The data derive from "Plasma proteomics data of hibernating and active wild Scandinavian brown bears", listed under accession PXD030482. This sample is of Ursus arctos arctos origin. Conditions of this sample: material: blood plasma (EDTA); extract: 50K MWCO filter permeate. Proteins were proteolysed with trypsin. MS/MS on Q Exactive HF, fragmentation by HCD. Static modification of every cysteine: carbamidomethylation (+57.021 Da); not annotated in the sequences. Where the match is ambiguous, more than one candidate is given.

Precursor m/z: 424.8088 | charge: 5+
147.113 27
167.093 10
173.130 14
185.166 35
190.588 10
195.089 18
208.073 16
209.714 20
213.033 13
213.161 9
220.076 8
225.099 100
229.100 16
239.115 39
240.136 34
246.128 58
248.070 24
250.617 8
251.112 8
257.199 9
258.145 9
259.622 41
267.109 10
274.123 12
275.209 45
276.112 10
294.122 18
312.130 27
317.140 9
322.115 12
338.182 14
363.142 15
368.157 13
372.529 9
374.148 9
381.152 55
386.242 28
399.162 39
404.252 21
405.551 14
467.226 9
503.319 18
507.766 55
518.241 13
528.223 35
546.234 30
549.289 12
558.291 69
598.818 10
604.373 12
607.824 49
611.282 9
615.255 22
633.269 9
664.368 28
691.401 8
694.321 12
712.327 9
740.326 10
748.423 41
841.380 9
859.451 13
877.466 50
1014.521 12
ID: SHSSFSCLVTHEGSTVEKK [99%]
Formula: C89H142N26O32S | Monoisotopic mass: 2119.0004 Da | Error: +3.4 ppm | Share of listed intensity explained: 81% | Bonds covered: 17 of 18 | Measured neutral mass: 2119.008 Da | Stretches of unproven order: S1-H2
Peak identities: 225.099 b2+; 558.291 y10++; 246.128 CL-CO internal; 507.766 y9++; 381.152 b4-H2O+; 877.466 y8+; 607.824 y11++; 275.209 y2+; 748.423 y7+; 239.115 TH internal; 399.162 b4+; 185.166 LV-CO internal; 528.223 b5-H2O+; 240.136 EK-H2O internal; 546.234 b5+; 664.368 y12++; 386.242 y3-H2O+; 312.130 b3+; 147.113 y1+; 248.070 SC internal; 615.255 b6-H2O+; 404.252 y3+; 503.319 y4+; 294.122 b3-H2O+; 338.182 VTH internal; 405.551 y11+++; 368.157 THE internal; 859.451 y8-H2O+; 518.241 a5+; 274.123 CL internal; 1014.521 y9+; 604.373 y5+; 549.289 y10-H2O++; 267.109 HE internal; 598.818 y11-H2O++; 372.529 y10+++; 257.199 y2-H2O+; 258.145 EK internal; 467.226 VTHE internal; 633.269 b6+; 213.161 LV internal; 317.140 b6++; 691.401 y6+; 220.076 SC-CO internal